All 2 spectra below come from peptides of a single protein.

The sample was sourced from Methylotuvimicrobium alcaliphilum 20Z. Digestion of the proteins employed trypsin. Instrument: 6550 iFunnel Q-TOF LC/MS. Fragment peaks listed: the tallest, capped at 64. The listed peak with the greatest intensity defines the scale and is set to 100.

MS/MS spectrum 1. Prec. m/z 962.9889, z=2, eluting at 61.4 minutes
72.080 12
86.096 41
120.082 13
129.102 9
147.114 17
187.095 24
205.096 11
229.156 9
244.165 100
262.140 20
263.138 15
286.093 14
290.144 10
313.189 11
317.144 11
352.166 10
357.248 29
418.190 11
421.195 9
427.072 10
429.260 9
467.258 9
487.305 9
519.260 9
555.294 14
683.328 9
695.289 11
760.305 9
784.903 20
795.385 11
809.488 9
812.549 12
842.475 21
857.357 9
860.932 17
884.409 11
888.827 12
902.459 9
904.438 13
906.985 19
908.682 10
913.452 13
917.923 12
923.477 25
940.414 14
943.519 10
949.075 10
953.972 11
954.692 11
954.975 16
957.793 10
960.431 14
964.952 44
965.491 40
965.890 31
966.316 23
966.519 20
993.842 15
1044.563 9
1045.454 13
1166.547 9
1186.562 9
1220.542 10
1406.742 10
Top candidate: VSQGFFNTTTGWIEIPK - firm
Fragment annotation: y1 = 147.114; y2 = 244.165; y3 = 357.248; y7 = 842.475; y8 = 943.519; y9 = 1044.563; y12 = 1406.742; y16 2+ = 913.452; b5 = 519.260; y1-H2O = 129.102; y15-H2O 2+ = 860.932; y16-H2O 2+ = 904.438; precursor-H2O 2+ = 953.972; int NTT = 317.144; int GFF = 352.166; int NTTT = 418.190; V immonium = 72.080; L/I immonium = 86.096; F immonium = 120.082

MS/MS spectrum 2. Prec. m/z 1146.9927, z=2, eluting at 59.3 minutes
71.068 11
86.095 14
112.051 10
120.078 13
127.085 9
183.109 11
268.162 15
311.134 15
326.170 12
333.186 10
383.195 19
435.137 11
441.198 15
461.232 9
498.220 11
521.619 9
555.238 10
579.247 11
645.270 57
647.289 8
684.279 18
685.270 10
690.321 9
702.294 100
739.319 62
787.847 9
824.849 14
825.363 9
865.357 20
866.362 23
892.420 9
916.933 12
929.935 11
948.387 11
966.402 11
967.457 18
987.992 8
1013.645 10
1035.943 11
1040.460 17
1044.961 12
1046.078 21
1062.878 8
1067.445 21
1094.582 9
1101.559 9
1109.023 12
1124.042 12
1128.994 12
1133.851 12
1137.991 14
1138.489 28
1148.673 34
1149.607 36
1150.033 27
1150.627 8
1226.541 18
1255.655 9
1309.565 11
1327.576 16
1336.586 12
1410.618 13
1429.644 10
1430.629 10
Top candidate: YFGAHYPGFWTTYGPLDDGE - firm
Fragment annotation: y4 = 435.137; y6 = 645.270; y7 = 702.294; y8 = 865.357; y9 = 966.402; y10 = 1067.445; b2 = 311.134; b6 = 739.319; b9 = 1040.460; b10 = 1226.541; b11 = 1327.576; b14 2+ = 824.849; b16 2+ = 929.935; b18 2+ = 1044.961; y7-H2O = 684.279; y9-H2O = 948.387; b11-H2O = 1309.565; b12-H2O = 1410.618; b18-H2O 2+ = 1035.943; precursor-H2O 2+ = 1137.991; precursor-NH3 2+ = 1138.489; int PLD = 326.170; int GPLD = 383.195; int PLDD = 441.198; int PLDDG = 498.220; int PGFWTT = 690.321; L/I immonium = 86.095; F immonium = 120.078

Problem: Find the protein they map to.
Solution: Exosortase system-associated protein, TIGR04073 family (MEALZ_0585, G4SZZ2).

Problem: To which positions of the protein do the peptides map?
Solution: VSQGFFNTTTGWIEIPK (39-55), YFGAHYPGFWTTYGPLDDGE (118-137).

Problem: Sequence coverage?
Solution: Sequence coverage: 37/137 residues, 27%.